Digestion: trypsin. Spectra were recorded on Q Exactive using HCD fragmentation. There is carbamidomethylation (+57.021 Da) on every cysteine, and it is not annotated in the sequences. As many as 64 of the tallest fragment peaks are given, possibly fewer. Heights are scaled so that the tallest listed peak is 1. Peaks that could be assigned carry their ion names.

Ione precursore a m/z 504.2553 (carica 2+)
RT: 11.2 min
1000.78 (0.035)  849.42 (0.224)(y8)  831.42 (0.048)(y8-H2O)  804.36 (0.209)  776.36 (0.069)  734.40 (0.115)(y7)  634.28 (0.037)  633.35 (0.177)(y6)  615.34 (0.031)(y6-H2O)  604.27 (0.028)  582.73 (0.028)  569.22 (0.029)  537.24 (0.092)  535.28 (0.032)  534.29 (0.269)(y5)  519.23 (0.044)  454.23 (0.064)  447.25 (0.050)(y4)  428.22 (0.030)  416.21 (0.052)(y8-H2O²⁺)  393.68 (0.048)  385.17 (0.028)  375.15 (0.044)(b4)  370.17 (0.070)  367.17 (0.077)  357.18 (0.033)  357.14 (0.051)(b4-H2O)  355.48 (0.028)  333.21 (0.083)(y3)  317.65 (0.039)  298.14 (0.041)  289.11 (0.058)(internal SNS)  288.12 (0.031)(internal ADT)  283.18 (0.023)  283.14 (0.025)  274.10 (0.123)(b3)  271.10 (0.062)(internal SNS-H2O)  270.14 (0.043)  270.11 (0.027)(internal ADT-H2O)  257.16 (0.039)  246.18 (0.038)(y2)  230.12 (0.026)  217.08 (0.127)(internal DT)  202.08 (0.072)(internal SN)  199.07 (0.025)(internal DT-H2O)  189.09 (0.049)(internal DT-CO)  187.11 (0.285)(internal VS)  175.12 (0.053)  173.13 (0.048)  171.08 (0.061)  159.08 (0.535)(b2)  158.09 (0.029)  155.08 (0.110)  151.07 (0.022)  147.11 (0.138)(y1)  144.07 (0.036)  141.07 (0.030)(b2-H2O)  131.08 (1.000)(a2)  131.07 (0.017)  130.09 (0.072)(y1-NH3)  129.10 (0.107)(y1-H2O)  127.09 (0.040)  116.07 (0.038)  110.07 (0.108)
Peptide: SADTVSNSVK 0.99
Modifications: none
Chemical formula: C40H70N12O18
Mass error: +2.9 ppm
Explained intensity: 69%
Bonds covered: 8 of 9
Neutral mass: 1006.496 Da
Stretches of unproven order: S1-A2